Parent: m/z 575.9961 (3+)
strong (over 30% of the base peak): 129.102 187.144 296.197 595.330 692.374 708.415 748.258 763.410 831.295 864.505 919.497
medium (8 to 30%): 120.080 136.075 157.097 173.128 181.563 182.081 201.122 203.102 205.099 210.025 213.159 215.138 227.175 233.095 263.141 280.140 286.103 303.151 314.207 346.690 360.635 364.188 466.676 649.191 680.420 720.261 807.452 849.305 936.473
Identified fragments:
  136.075 imm(Y)
  182.081 y1
  263.141 y2-H2O
  346.690 y6 2+
  595.330 b6
  680.420 a7
  692.374 y6
  708.415 b7
  763.410 y7
  864.505 b9
  919.497 y9
Best candidate: RGLGPNLVGVAPSRAVY
Reliability: probable
Runners-up: n/a
Chemical formula: C77H128N24O21 | Monoisotopic mass: 1724.9686 Da | Matched intensity: 43% | Cleavages seen: 7 of 16 | Neutral mass: 1724.966 Da | Stretches of unproven order: R1-N6, P12-V16

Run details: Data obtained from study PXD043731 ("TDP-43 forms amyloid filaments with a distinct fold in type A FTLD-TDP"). Derived from Homo sapiens. Proteins were subjected to digestion with chymotrypsin. Spectra were recorded on Orbitrap Eclipse using HCD fragmentation.